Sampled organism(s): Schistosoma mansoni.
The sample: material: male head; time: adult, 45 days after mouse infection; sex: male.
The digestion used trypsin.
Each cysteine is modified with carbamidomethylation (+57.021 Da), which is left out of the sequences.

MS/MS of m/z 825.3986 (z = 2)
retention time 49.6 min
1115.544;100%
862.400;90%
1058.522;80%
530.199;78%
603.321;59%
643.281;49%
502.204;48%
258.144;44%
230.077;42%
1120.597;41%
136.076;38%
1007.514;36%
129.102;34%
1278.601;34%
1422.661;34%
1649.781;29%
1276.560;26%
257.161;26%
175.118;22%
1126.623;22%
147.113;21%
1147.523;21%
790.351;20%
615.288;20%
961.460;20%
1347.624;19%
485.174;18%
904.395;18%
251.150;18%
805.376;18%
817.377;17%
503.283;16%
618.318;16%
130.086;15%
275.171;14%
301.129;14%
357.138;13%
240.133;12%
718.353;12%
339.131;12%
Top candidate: DNYHLFNKDEVQK
Match confidence: secure, 99%
Modified residues: none
Calculated monoisotopic mass: 1648.7845 Da
Bonds covered: 9 of 12
From protein: Proteasome subunit alpha type (A0A3Q0KE53)
Location: 232-244
Species: Schistosoma mansoni
Residues whose order the peaks leave open: D1-N2, Y3-H4, K8-D9
Ions assigned:
1115.544;100% <unknown>
862.400;90% <unknown>
1058.522;80% <unknown>
530.199;78% <b4>
603.321;59% <unknown>
643.281;49% <b5>
502.204;48% <a4>
258.144;44% <y2-17>
230.077;42% <b2>
1120.597;41% <y9>
136.076;38% <imm(Y)>
1007.514;36% <y8>
129.102;34% <y1-18>
1278.601;34% <unknown>
1422.661;34% <unknown>
1649.781;29% <precursor>
1276.560;26% <b10>
257.161;26% <y2-18>
175.118;22% <unknown>
1126.623;22% <unknown>
147.113;21% <y1>
1147.523;21% <b9>
790.351;20% <b6>
615.288;20% <a5>
961.460;20% <unknown>
1347.624;19% <unknown>
485.174;18% <unknown>
904.395;18% <b7>
251.150;18% <unknown>
805.376;18% <unknown>
817.377;17% <unknown>
503.283;16% <y4>
618.318;16% <unknown>
130.086;15% <y1-17>
275.171;14% <y2>
301.129;14% <unknown>
357.138;13% <unknown>
240.133;12% <unknown>
718.353;12% <unknown>
339.131;12% <unknown>
Another precursor seems to contribute: QTGSYGPVGSDSGGNLR [z=2] - 175.118: y1; 603.321: y6; 805.376: y8; 862.400: y9; 1058.522: y11; 1115.544: y12; 1278.601: y13; 1422.661: y15